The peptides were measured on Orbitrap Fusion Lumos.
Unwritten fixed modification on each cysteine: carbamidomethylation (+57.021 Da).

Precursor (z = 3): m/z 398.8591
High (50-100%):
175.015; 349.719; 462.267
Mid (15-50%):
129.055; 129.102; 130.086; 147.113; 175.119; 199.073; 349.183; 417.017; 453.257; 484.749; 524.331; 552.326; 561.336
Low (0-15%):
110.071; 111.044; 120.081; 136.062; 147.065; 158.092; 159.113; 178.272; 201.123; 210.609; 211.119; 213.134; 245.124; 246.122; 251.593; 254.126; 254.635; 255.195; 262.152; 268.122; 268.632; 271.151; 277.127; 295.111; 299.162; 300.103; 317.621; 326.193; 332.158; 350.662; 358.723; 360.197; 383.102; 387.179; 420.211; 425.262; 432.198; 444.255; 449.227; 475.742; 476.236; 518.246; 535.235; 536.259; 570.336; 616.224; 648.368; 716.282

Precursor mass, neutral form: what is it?
The calculation (m/z − 1.00728) × 3 returns 1193.555 Da.

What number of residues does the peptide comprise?
10 amino acid residues.

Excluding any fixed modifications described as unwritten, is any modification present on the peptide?
Yes, record phosphorylation on S3.

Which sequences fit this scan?
KNS[Phospho]HSVISSR
Confidence: confident, 98%

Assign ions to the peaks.
110.071 = immonium H; 158.092 = y1-NH3; 175.119 = y1; 245.124 = y2-NH3; 262.152 = y2; 268.632 = b5-H3PO4²⁺; 317.621 = b5²⁺; 332.158 = y3-NH3; 349.183 = y3; 444.255 = y4-H2O; 449.227 = b4-H3PO4; 462.267 = y4; 484.749 = y9-H3PO4²⁺; 536.259 = b5-H3PO4; 561.336 = y5; 616.224 = b5-H2O; 648.368 = y6; 716.282 = b6-NH3

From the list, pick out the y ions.
y1, y2, y3, y4, y5 and y6.

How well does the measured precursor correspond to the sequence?
Expected m/z 398.8591; deviation +0.1 ppm.

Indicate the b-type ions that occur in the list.
b5.